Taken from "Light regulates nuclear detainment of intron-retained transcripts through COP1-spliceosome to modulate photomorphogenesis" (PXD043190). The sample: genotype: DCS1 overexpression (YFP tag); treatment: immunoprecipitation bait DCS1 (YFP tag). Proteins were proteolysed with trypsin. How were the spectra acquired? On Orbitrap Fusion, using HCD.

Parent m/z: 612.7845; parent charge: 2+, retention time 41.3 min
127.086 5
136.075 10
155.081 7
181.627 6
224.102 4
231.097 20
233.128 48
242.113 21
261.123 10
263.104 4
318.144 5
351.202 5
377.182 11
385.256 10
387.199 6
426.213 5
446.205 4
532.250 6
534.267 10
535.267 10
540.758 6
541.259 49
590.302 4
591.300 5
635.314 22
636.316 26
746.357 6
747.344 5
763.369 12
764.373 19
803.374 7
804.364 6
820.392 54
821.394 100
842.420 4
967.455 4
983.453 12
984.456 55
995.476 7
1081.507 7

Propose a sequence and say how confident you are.
1. SGPYGQTFRPD - 0.99

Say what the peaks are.
y7+ (820.392); y5+ (635.314); b3+ (242.113); y2+ (231.097); y6+ (763.369); y8+ (983.453); QTF internal (377.182); y4+ (534.267); immonium Y (136.075); y7-NH3+ (803.374); y3+ (387.199); y9++ (540.758); GPY internal (318.144); PYGQ internal (446.205); b3-H2O+ (224.102)

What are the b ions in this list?
b3.